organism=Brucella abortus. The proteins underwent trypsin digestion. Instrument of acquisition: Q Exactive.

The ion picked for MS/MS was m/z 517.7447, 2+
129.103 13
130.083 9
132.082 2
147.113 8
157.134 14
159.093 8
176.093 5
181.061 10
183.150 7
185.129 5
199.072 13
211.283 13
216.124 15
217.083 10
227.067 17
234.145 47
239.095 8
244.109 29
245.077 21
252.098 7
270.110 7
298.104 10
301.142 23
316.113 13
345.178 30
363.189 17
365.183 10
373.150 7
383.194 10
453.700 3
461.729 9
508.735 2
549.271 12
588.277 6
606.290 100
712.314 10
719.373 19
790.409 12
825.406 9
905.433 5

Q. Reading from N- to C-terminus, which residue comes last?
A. Lysine, symbol K.

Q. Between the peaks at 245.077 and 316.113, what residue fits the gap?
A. The residue matching the gap of 71.036 is alanine (A), residue mass 71.037.

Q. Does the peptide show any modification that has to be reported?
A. None to report.

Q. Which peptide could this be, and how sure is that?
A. EDAIGWESK
Chance of being right: 99%

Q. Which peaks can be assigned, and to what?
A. y1-H2O = 129.103, y1 = 147.113, internal AI-CO = 157.134, imm. W = 159.093, internal AI = 185.129, a2 = 217.083, b2-H2O = 227.067, y2 = 234.145, internal GW = 244.109, b2 = 245.077, b3-H2O = 298.104, b3 = 316.113, y3-H2O = 345.178, y3 = 363.189, internal GWE = 373.150, prec-H2O++ = 508.735, y4 = 549.271, y5-H2O = 588.277, y5 = 606.290, y6 = 719.373, y7 = 790.409, y8 = 905.433

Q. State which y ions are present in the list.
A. y1, y2, y3, y4, y5, y6, y7 and y8.

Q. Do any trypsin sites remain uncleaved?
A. Missed sites: 0.

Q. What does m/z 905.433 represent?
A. The peak at m/z 905.433 belongs to y8, i.e. the last 8 residues (DAIGWESK), charge 1+.